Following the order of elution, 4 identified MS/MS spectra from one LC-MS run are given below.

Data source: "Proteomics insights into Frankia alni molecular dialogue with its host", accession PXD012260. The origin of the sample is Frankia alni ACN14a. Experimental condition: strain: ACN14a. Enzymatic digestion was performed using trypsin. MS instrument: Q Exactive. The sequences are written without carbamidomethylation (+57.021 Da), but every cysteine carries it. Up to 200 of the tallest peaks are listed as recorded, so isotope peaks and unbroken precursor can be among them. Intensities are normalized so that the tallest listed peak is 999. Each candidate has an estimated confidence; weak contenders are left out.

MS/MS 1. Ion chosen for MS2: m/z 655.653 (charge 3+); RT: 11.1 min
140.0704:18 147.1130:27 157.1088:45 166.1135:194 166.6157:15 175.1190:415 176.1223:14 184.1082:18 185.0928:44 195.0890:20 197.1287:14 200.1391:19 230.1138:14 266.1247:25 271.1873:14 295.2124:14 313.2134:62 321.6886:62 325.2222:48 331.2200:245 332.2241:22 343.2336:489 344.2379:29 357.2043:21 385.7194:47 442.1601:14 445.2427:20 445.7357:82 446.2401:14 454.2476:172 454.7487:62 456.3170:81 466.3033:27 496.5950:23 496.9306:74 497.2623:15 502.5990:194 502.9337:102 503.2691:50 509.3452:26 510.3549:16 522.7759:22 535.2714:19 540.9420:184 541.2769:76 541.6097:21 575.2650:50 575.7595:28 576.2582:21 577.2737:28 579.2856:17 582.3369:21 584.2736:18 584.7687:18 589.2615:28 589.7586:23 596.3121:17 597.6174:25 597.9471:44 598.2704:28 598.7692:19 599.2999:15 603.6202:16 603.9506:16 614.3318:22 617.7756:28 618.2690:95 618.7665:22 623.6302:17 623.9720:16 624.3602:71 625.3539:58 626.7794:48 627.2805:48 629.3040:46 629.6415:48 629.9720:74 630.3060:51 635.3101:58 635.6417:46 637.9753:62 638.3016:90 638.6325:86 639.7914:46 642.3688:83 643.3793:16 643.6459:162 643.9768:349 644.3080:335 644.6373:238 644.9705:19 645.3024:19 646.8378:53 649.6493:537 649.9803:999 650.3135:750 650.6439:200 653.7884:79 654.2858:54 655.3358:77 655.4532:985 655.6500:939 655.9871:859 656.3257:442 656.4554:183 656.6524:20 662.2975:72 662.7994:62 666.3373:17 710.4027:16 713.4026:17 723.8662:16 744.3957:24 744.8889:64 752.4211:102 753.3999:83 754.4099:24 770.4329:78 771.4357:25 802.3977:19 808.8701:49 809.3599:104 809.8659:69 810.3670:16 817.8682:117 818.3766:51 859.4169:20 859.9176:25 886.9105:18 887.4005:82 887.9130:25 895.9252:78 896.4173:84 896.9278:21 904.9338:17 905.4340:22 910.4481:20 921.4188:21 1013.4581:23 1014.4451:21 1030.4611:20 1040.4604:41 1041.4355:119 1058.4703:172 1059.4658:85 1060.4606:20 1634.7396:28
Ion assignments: 649.9803 [precursor-NH3+++] | 655.6500 [precursor+++] | 655.9871 [precursor+++ 13C] | 650.3135 [precursor-NH3+++ 13C] | 649.6493 [precursor-H2O+++] | 656.3257 [precursor+++ 13C2] | 175.1190 [y1+] | 331.2200 [y2+] | 650.6439 [precursor-NH3+++ 13C2] | 166.1135 [y2++] | 540.9420 [y14+++] | 1058.4703 [b9+] | 454.2476 [y8++] | 1041.4355 [b9-NH3+] | 817.8682 [b15++] | 809.3599 [b15-NH3++] | 752.4211 [y7-H2O+] | 618.2690 [b11-NH3++] | 1059.4658 [b9+ 13C] | 642.3688 [y5+] | 753.3999 [y13++] | 887.4005 [b16-NH3++] | 445.7357 [y8-NH3++] | 653.7884 [b12-NH3++] | 770.4329 [y7+] | 895.9252 [b16++] | 541.2769 [y14+++ 13C] | 662.2975 [b12++] | 624.3602 [y5-H2O+] | 809.8659 [b15-NH3++ 13C] | 744.8889 [y13-NH3++] | 454.7487 [y8++ 13C] | 321.6886 [y5++] | 662.7994 [b12++ 13C] | 625.3539 [y5-NH3+] | 654.2858 [b12-NH3++ 13C] | 646.8378 [y11++] | 818.3766 [b15++ 13C] | 808.8701 [b15-H2O++] | 626.7794 [b11++] | 627.2805 [b11++ 13C] | 385.7194 [y7++] | 157.1088 [y1-H2O+] | 1040.4604 [b9-H2O+] | 617.7756 [b11-H2O++] | 589.2615 [b10-H2O++] | 1634.7396 [b15+] | 598.2704 [b10++] | 771.4357 [y7+ 13C] | 266.1247 [internal-HGA] | 859.9176 [y15-NH3++] | 744.3957 [y13-H2O++] | 589.7586 [b10-H2O++ 13C] | 332.2241 [y2+ 13C] | 618.7665 [b11-NH3++ 13C] | 522.7759 [y9++] | 357.2043 [y6++] | 921.4188 [b8+] | 541.6097 [y14+++ 13C2] | 195.0890 [internal-HG] | 859.4169 [y15-H2O++] | 445.2427 [y8-H2O++] | 1060.4606 [b9+ 13C2] | 910.4481 [y16-NH3++] | 802.3977 [y14-NH3++] | 598.7692 [b10++ 13C] | 886.9105 [b16-H2O++] | 713.4026 [y6+] | 579.2856 [y15+++] | 810.3670 [b15-NH3++ 13C2] | 166.6157 [y2++ 13C] | 446.2401 [y8-NH3++ 13C] | 197.1287 [internal-PV] | 230.1138 [b2+] | 442.1601 [b4-H2O+] | 176.1223 [y1+ 13C]
Peptide call: QTDDGRFTHHGAPVDRR, near certain, 99%
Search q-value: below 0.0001
Order not fixed by the main ion series: Q1-T2, G5-R6, F7-T8, P13-D15

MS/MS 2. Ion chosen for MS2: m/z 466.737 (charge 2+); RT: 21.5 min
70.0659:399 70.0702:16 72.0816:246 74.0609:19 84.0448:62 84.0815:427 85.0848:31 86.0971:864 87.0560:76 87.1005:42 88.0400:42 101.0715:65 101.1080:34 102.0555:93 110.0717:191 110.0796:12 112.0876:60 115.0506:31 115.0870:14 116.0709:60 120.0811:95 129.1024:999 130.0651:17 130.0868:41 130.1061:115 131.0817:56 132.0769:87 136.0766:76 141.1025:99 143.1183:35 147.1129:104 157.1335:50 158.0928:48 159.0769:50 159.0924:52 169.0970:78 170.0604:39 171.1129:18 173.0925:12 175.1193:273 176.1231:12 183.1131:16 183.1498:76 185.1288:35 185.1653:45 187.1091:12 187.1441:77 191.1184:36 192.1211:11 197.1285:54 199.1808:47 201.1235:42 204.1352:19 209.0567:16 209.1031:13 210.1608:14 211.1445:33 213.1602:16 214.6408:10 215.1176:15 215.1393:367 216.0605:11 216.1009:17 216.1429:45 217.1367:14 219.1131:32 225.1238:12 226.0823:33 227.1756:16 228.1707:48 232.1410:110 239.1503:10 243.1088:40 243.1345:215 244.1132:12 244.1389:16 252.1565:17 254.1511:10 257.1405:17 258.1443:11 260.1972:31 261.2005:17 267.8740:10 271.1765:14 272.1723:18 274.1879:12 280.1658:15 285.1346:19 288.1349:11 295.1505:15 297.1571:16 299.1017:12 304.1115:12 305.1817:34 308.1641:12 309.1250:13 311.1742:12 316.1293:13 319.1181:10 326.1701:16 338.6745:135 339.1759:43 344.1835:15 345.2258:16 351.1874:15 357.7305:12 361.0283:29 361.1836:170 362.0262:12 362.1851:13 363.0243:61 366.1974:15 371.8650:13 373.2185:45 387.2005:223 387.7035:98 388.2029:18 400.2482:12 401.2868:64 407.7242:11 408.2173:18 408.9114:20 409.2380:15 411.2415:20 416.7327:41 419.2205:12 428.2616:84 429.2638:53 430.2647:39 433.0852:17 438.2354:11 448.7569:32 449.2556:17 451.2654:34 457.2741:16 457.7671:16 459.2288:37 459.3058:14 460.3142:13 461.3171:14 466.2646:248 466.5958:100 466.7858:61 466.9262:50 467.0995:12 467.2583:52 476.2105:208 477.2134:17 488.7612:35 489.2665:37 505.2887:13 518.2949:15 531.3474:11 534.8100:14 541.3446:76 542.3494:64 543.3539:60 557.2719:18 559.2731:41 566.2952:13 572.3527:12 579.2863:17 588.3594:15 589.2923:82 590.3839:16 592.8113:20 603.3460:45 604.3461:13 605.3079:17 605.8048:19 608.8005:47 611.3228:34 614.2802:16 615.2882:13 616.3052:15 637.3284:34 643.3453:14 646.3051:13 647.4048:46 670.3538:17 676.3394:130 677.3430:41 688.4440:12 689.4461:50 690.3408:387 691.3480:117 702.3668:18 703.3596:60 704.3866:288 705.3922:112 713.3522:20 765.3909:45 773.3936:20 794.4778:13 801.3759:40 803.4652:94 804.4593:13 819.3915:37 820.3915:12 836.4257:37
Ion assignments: 86.0971 [Imm-L/I] | 690.3408 [y6+] | 215.1393 [a2+] | 175.1193 [y1+] | 243.1345 [b2+] | 476.2105 [y4+] | 361.1836 [y3+] | 691.3480 [y6+ 13C] | 232.1410 [y2+] | 102.0555 [Imm-E] | 589.2923 [y5+] | 84.0448 [Imm-E-H2O] | 112.0876 [Imm-R-NH3] | 158.0928 [y1-NH3+] | 216.1429 [a2+ 13C] | 88.0400 [Imm-D] | 87.1005 [Imm-L/I 13C] | 801.3759 [y7-H2O+] | 819.3915 [y7+] | 74.0609 [Imm-T] | 477.2134 [y4+ 13C] | 244.1389 [b2+ 13C] | 326.1701 [b3-H2O+] | 344.1835 [b3+] | 295.1505 [y5++] | 362.1851 [y3+ 13C] | 225.1238 [b2-H2O+] | 820.3915 [y7+ 13C] | 176.1231 [y1+ 13C]
Peptide call: LETIDEGR, near certain, 99%
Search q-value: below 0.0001
Order not fixed by the main ion series: none

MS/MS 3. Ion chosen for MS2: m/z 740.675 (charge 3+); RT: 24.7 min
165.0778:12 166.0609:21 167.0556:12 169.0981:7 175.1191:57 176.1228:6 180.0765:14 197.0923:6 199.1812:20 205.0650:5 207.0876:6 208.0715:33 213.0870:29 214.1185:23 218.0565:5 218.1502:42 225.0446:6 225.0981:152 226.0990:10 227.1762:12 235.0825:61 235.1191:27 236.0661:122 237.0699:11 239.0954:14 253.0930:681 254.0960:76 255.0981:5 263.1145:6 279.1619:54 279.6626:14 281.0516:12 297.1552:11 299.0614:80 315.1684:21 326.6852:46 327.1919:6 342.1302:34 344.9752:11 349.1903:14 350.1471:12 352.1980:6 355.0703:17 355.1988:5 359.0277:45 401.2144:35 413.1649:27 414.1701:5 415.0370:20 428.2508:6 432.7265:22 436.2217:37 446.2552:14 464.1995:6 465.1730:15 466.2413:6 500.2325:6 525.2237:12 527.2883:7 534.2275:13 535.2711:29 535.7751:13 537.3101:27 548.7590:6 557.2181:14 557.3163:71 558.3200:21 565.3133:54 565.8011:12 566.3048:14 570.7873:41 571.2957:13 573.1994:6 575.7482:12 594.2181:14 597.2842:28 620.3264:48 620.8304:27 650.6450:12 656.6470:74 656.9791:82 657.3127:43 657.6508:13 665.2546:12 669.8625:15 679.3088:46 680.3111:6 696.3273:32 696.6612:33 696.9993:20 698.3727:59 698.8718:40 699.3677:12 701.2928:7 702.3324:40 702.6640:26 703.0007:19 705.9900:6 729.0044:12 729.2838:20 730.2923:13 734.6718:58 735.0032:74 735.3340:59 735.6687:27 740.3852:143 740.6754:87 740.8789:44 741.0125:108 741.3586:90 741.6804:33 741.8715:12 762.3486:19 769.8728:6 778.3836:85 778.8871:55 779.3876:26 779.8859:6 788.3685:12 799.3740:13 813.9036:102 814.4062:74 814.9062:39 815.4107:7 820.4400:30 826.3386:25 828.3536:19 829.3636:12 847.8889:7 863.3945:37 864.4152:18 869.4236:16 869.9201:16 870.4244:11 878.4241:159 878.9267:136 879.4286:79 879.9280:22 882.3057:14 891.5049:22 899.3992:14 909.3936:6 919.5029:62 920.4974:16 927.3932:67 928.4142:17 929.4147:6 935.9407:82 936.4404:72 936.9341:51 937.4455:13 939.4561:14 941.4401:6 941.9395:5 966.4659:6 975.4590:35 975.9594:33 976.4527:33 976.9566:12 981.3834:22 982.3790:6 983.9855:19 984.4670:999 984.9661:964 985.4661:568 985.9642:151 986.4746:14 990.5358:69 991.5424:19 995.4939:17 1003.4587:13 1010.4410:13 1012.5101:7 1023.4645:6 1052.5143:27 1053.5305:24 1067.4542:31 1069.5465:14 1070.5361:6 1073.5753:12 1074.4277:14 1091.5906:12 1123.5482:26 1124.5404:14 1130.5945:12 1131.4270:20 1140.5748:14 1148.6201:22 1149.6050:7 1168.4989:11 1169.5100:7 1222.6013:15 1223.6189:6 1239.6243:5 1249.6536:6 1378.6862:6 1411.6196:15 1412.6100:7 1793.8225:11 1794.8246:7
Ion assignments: 984.4670 [y19++] | 984.9661 [y19++ 13C] | 253.0930 [b2+] | 985.4661 [y19++ 13C2] | 878.4241 [y17++] | 225.0981 [a2+] | 985.9642 [y19++ 13C3] | 878.9267 [y17++ 13C] | 741.0125 [precursor+++ 13C] | 813.9036 [y16++] | 740.6754 [precursor+++] | 778.3836 [y15++] | 656.9791 [y19+++ 13C] | 935.9407 [y18++] | 879.4286 [y17++ 13C2] | 254.0960 [b2+ 13C] | 814.4062 [y16++ 13C] | 735.0032 [precursor-H2O+++ 13C] | 656.6470 [y19+++] | 936.4404 [y18++ 13C] | 557.3163 [y4+] | 235.0825 [b2-H2O+] | 698.3727 [y14++] | 735.3340 [precursor-H2O+++ 13C2] | 734.6718 [precursor-H2O+++] | 175.1191 [y1+] | 778.8871 [y15++ 13C] | 279.1619 [y4++] | 936.9341 [y18++ 13C2] | 620.3264 [y12++] | 657.3127 [y19+++ 13C2] | 570.7873 [y11++] | 698.8718 [y14++ 13C] | 702.3324 [y20+++] | 814.9062 [y16++ 13C2] | 975.4590 [y19-H2O++] | 401.2144 [y3+] | 342.1302 [internal-PDE] | 976.4527 [y19-H2O++ 13C2] | 975.9594 [y19-H2O++ 13C] | 213.0870 [internal-PD] | 535.2711 [y10++] | 735.6687 [precursor-H2O+++ 13C3] | 413.1649 [internal-PDEA] | 235.1191 [internal-HP] | 1052.5143 [y10-NH3+] | 620.8304 [y12++ 13C] | 702.6640 [y20+++ 13C] | 779.3876 [y15++ 13C2] | 1123.5482 [y11-NH3+] | 879.9280 [y17++ 13C3] | 981.3834 [b9+] | 558.3200 [y4+ 13C] | 703.0007 [y20+++ 13C2] | 995.4939 [y9-NH3+] | 869.9201 [y17-H2O++ 13C] | 869.4236 [y17-H2O++] | 669.8625 [y13++] | 465.1730 [b4+] | 882.3057 [b8+] | 1069.5465 [y10+] | 279.6626 [y4++ 13C] | 594.2181 [b5+] | 1140.5748 [y11+] | 657.6508 [y19+++ 13C3] | 535.7751 [y10++ 13C] | 799.3740 [y7-NH3+] | 976.9566 [y19-H2O++ 13C3] | 665.2546 [b6+] | 350.1471 [b3+] | 699.3677 [y14++ 13C2] | 870.4244 [y17-H2O++ 13C2] | 226.0990 [a2+ 13C] | 815.4107 [y16++ 13C3] | 1012.5101 [y9+] | 1023.4645 [b20++] | 573.1994 [internal-PDEAC] | 779.8859 [y15++ 13C3] | 982.3790 [b9+ 13C] | 769.8728 [y15-NH3++] | 176.1228 [y1+ 13C] | 414.1701 [internal-PDEA 13C] | 255.0981 [b2+ 13C2]
Peptide call: DHPDEACGVVAGPVGSDRPER, near certain, 99%
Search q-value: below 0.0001
Order not fixed by the main ion series: P13-D17, P19-E20
Probable co-eluting peptide: VNTIHPTGVATGM[+15.9949]TM[+15.9949]NESMAK [z=3] - 214.1185 [b2+] | 218.1502 [y2+] | 315.1684 [b3+] | 349.1903 [y3+] | 428.2508 [b4+] | 436.2217 [y4+] | 565.3133 [b5+] | 679.3088 [y6+] | 826.3386 [y7+] | 919.5029 [b9+] | 927.3932 [y8+] | 990.5358 [b10+] | 1074.4277 [y9+] | 1091.5906 [b11+]

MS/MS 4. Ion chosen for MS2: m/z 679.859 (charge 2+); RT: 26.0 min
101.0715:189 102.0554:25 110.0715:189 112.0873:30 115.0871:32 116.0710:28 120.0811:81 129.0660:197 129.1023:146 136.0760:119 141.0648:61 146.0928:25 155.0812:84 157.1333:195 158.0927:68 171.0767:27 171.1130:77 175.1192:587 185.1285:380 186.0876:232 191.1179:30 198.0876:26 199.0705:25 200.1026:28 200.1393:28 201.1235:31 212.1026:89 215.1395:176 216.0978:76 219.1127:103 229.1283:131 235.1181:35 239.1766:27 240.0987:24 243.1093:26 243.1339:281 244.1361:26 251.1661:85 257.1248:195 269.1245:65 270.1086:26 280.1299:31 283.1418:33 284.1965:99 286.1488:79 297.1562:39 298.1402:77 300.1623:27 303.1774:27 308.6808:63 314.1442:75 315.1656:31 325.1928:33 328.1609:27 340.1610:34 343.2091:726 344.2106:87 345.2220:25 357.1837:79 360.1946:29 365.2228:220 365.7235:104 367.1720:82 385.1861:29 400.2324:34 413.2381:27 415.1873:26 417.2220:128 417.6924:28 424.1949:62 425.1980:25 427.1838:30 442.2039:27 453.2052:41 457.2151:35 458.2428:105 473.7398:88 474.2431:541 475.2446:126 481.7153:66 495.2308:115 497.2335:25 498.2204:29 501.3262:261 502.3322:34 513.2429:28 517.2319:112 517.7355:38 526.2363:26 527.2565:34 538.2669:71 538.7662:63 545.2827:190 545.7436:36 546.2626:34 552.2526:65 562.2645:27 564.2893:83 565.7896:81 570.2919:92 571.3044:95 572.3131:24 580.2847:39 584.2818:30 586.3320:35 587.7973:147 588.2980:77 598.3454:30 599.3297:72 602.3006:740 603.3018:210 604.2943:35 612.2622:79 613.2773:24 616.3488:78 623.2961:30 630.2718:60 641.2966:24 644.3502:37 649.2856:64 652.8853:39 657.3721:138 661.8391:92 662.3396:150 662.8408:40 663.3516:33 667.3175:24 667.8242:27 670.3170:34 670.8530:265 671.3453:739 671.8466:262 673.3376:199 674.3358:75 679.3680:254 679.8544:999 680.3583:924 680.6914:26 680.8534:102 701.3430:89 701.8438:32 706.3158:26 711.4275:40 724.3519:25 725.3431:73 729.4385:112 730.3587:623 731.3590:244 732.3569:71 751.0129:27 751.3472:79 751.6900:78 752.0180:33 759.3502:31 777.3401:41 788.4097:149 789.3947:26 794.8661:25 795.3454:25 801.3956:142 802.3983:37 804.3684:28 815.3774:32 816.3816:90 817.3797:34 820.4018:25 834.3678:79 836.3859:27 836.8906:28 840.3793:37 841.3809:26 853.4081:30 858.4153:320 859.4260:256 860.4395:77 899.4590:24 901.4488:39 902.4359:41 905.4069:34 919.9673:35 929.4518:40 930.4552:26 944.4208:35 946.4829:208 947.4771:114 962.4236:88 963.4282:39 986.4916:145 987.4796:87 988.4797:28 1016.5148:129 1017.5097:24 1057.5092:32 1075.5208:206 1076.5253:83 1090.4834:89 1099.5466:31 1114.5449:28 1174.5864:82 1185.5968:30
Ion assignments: 679.8544 [precursor++] | 680.3583 [precursor++ 13C] | 671.3453 [precursor-NH3++] | 343.2091 [y3+] | 175.1192 [y1+] | 185.1285 [b2+] | 670.8530 [precursor-H2O++] | 671.8466 [precursor-NH3++ 13C] | 946.4829 [y9+] | 1075.5208 [y10+] | 157.1333 [a2+] | 788.4097 [y7+] | 587.7973 [y11++] | 657.3721 [y6+] | 229.1283 [y2-NH3+] | 1016.5148 [b10+] | 458.2428 [y4+] | 284.1965 [b3+] | 571.3044 [b6+] | 473.7398 [y9++] | 344.2106 [y3+ 13C] | 1076.5253 [y10+ 13C] | 1174.5864 [y11+] | 588.2980 [y11++ 13C] | 538.2669 [y10++] | 158.0927 [y1-NH3+] | 538.7662 [y10++ 13C] | 929.4518 [y9-NH3+] | 644.3502 [y12++] | 586.3320 [y5+] | 1057.5092 [y10-H2O+] | 315.1656 [internal-AKD] | 112.0873 [Imm-R-NH3] | 584.2818 [b12-NH3++] | 413.2381 [b4+] | 930.4552 [y9-NH3+ 13C] | 102.0554 [Imm-E] | 572.3131 [b6+ 13C] | 1017.5097 [b10+ 13C]
Peptide call: ALVESAMAKDPAR, near certain, 99%
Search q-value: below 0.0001
Order not fixed by the main ion series: S5-A6, P11-A12